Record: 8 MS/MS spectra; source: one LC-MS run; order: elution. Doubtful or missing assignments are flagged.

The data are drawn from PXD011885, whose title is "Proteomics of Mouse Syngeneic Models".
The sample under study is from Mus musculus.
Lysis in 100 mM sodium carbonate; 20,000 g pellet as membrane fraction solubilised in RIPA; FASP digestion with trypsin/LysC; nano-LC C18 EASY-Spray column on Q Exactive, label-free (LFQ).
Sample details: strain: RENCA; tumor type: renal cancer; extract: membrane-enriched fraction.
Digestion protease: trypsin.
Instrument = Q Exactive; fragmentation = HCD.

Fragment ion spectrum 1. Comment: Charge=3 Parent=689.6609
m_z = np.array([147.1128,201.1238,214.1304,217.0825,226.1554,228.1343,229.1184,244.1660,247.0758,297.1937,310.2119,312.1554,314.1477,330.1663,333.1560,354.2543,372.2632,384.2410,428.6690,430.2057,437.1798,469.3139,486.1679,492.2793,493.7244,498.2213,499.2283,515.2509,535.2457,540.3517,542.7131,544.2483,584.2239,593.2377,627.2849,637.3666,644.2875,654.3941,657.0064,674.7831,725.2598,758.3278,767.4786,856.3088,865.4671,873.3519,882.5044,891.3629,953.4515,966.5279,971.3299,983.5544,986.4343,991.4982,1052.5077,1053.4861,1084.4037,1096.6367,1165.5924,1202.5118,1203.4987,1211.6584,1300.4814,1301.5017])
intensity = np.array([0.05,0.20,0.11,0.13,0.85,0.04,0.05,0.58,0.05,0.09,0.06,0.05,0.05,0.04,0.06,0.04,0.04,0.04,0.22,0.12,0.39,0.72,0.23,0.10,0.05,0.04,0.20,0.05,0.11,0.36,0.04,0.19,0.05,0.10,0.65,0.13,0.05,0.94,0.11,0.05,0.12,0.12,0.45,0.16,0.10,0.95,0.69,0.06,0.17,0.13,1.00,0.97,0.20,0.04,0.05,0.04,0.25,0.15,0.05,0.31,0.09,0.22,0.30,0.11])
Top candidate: GRSES(+79.97)QMDITDINAPKPK
Confidence: probable
Next best: GRS(+79.97)ESQMDITDINAPKPK (outside chance)
Too few site-determining ions to place the modification firmly.
Mods: phosphorylation on S5 | Molecular formula: C82H140N25O33PS | Error: +5.1 ppm | Intensity explained: 90% | Organism: Mus musculus
Annotated peaks, taking the likeliest candidate: 147.1128 = y1, 244.1660 = y2, 372.2632 = y3, 469.3139 = y4, 540.3517 = y5, 654.3941 = y6, 767.4786 = y7, 384.2410 = y7^2+, 882.5044 = y8, 983.5544 = y9, 492.2793 = y9^2+, 1096.6367 = y10, 1211.6584 = y11, 214.1304 = b2, 430.2057 = b4, 725.2598 = b6, 856.3088 = b7, 971.3299 = b8, 486.1679 = b8^2+, 1084.4037 = b9, 542.7131 = b9^2+, 593.2377 = b10^2+, 1300.4814 = b11, 226.1554 = y2-H2O, 637.3666 = y6-NH3, 966.5279 = y9-NH3, 499.2283 = b5-H3PO4, 627.2849 = b6-H3PO4, 314.1477 = b6-H3PO4^2+, 758.3278 = b7-H3PO4, 873.3519 = b8-H3PO4, 437.1798 = b8-H3PO4^2+, 986.4343 = b9-H3PO4, 493.7244 = b9-H3PO4^2+, 544.2483 = b10-H3PO4^2+, 584.2239 = b10-H2O^2+, 1202.5118 = b11-H3PO4, 657.0064 = prec-H3PO4^3+, 201.1238 = internal DI-CO, 217.0825 = internal SE, 228.1343 = internal IN, 229.1184 = internal DI, 247.0758 = internal MD, 297.1937 = internal APK, 312.1554 = internal DIT-H2O, 330.1663 = internal DIT

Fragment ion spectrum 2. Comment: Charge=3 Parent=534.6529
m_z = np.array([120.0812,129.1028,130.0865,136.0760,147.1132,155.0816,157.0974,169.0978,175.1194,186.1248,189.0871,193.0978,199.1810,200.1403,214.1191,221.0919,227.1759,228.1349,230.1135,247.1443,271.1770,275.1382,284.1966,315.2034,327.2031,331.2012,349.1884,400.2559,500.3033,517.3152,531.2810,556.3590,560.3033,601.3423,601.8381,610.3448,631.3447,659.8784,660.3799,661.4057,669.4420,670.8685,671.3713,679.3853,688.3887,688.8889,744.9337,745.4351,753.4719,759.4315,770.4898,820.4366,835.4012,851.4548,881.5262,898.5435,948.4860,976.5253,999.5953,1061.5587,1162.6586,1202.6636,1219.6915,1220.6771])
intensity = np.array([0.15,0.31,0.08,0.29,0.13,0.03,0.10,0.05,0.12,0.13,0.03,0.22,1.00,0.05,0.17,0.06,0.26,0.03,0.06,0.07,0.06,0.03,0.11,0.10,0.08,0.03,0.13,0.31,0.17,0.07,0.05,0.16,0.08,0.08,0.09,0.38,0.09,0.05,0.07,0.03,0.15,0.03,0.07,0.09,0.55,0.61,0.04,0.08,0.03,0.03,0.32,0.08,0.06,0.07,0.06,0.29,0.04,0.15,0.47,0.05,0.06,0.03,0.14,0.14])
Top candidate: LIGVGYTQTLRPGVK
Confidence: secure
Mods: none | Molecular formula: C73H124N20O20 | Error: +4.2 ppm | Intensity explained: 76% | Organism: Mus musculus
Annotated peaks: 147.1132 = y1, 400.2559 = y4, 556.3590 = y5, 669.4420 = y6, 770.4898 = y7, 898.5435 = y8, 999.5953 = y9, 500.3033 = y9^2+, 1162.6586 = y10, 1219.6915 = y11, 610.3448 = y11^2+, 659.8784 = y12^2+, 688.3887 = y13^2+, 744.9337 = y14^2+, 227.1759 = b2, 284.1966 = b3, 129.1028 = y1-H2O, 130.0865 = y1-NH3, 881.5262 = y8-NH3, 1202.6636 = y11-NH3, 601.3423 = y11-H2O^2+, 679.3853 = y13-H2O^2+, 199.1810 = a2, 155.0816 = internal PG, 157.0974 = internal GV, 193.0978 = internal GY-CO, 214.1191 = internal GVG, 221.0919 = internal GY, 230.1135 = internal TQ, 327.2031 = internal IGVG, 136.0760 = imm. Y, 660.3799 = y12^2+ M+1, 688.8889 = y13^2+ M+1

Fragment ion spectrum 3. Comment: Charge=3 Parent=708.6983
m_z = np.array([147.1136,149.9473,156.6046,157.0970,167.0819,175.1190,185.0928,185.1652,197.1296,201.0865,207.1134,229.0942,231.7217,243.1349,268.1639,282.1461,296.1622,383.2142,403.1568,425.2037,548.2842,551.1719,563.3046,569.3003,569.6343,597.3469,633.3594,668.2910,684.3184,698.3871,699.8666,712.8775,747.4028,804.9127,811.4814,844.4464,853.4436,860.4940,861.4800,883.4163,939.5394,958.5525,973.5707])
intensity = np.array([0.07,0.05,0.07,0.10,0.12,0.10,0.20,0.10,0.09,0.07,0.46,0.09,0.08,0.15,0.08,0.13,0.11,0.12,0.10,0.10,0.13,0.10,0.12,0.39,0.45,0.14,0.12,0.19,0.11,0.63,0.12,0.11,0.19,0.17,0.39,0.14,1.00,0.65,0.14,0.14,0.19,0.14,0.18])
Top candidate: SFPSPPSPSSDVQLTTLAHR
Confidence: probable
Mods: none | Molecular formula: C93H146N26O31 | Error: +3.9 ppm | Intensity explained: 50% | Organism: Mus musculus
Annotated peaks: 175.1190 = y1, 383.2142 = y3, 597.3469 = y5, 698.3871 = y6, 811.4814 = y7, 939.5394 = y8, 712.8775 = y13^2+, 804.9127 = y15^2+, 853.4436 = y16^2+, 747.4028 = y14-H2O^2+, 844.4464 = y16-H2O^2+, 207.1134 = a2, 157.0970 = internal PS-CO, 167.0819 = internal PS-H2O, 185.0928 = internal PS, 282.1461 = internal PSP

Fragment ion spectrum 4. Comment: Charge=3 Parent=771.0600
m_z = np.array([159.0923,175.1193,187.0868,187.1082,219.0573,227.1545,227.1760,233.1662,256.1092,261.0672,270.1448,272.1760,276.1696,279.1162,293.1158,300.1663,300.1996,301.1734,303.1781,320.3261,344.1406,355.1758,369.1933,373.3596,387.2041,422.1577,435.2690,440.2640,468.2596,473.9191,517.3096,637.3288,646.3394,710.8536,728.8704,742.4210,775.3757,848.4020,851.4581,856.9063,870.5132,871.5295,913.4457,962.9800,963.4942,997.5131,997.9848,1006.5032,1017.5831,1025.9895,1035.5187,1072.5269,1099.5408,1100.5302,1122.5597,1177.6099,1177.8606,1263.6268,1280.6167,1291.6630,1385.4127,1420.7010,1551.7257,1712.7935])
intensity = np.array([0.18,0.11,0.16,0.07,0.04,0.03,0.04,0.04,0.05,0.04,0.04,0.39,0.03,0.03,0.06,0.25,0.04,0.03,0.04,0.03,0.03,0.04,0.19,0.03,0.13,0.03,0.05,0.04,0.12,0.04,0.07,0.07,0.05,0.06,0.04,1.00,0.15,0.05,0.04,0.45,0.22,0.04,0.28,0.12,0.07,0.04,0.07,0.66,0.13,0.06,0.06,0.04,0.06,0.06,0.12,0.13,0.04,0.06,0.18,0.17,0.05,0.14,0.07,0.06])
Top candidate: IWSVIYEENC(+57.02)FKPQTIQR
Confidence: secure
Mods: carbamidomethylation on C10 | Molecular formula: C105H159N27O30S | Error: +5.0 ppm | Intensity explained: 77% | Organism: Mus musculus
Annotated peaks: 175.1193 = y1, 303.1781 = y2, 517.3096 = y4, 742.4210 = y6, 870.5132 = y7, 1017.5831 = y8, 1177.6099 = y9, 1291.6630 = y10, 646.3394 = y10^2+, 1420.7010 = y11, 710.8536 = y11^2+, 775.3757 = y12^2+, 1712.7935 = y13, 856.9063 = y13^2+, 913.4457 = y14^2+, 962.9800 = y15^2+, 1006.5032 = y16^2+, 1099.5408 = y17^2+, 300.1663 = b2, 387.2041 = b3, 637.3288 = y10-H2O^2+, 848.4020 = y13-NH3^2+, 997.9848 = y16-NH3^2+, 369.1933 = b3-H2O, 468.2596 = b4-H2O, 1551.7257 = b12-H2O, 272.1760 = a2, 187.1082 = internal SV, 276.1696 = internal FK, 293.1158 = internal YE, 422.1577 = internal YEE, 159.0923 = imm. W

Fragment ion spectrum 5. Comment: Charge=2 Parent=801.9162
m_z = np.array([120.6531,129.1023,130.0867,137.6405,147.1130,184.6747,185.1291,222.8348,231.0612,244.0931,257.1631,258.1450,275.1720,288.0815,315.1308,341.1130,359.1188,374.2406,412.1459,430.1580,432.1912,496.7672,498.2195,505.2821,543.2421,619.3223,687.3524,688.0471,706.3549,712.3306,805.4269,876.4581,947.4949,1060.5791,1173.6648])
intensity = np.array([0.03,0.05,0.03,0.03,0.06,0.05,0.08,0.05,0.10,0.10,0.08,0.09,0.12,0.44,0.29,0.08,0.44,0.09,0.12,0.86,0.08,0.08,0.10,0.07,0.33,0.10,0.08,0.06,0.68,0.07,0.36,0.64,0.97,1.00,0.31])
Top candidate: DDGAAILAAVSNMVQK
Confidence: favoured
Annotated peaks: 147.1130 = y1, 275.1720 = y2, 374.2406 = y3, 505.2821 = y4, 619.3223 = y5, 706.3549 = y6, 805.4269 = y7, 876.4581 = y8, 947.4949 = y9, 1060.5791 = y10, 1173.6648 = y11, 231.0612 = b2, 288.0815 = b3, 359.1188 = b4, 430.1580 = b5, 543.2421 = b6, 129.1023 = y1-H2O, 130.0867 = y1-NH3, 257.1631 = y2-H2O, 258.1450 = y2-NH3, 341.1130 = b4-H2O, 412.1459 = b5-H2O, 185.1291 = internal AI, 244.0931 = internal DGA, 315.1308 = internal DGAA, 432.1912 = internal VSNM

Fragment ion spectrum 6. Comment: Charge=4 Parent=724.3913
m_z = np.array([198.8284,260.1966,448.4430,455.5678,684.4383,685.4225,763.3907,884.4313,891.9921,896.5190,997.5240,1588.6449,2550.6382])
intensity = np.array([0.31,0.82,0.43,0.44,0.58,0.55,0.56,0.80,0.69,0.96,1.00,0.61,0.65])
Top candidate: KPTDLDVDLLGSLLSSHGFPDPDLVLK picked at isotope +3
Confidence: uncertain
Annotated peaks: 260.1966 = y2, 684.4383 = y6, 896.5190 = y8, 884.4313 = b8, 997.5240 = b9

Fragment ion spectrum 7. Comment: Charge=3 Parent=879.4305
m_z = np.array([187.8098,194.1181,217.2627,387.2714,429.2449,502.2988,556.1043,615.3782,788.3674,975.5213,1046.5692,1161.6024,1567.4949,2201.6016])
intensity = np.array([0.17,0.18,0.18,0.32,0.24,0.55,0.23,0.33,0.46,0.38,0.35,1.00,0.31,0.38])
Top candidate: ALSC(+57.02)QEVTEDEVLDASC(+57.02)LLDVLR picked at isotope +1
Confidence: probable
Mods: carbamidomethylation on C4 and carbamidomethylation on C17 | Molecular formula: C109H183N29O42S2 | Intensity explained: 67% | Organism: Mus musculus
Annotated peaks: 387.2714 = y3, 502.2988 = y4, 615.3782 = y5, 975.5213 = y8, 1046.5692 = y9, 1161.6024 = y10, 788.3674 = b7

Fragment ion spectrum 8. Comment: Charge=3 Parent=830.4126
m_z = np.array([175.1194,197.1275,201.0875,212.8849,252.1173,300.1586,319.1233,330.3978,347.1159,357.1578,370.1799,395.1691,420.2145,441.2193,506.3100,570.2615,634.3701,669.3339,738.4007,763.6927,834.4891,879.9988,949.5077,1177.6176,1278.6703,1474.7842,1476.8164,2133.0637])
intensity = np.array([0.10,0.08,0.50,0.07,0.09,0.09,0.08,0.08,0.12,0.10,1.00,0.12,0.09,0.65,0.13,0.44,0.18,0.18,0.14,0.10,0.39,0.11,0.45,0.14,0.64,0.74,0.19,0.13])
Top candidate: C(+39.99)LIAEVWC(+57.02)PVTDLDSIQFALR
Confidence: favoured
Annotated peaks: 175.1194 = y1, 506.3100 = y4, 634.3701 = y5, 834.4891 = y7, 949.5077 = y8, 1177.6176 = y10, 1278.6703 = y11, 1474.7842 = y13, 370.1799 = b3, 441.2193 = b4, 570.2615 = b5, 669.3339 = b6, 197.1275 = internal PV, 201.0875 = internal AE, 300.1586 = internal AEV, 319.1233 = internal WC(+57.02)-CO, 347.1159 = internal WC(+57.02), 357.1578 = internal C(+57.02)PV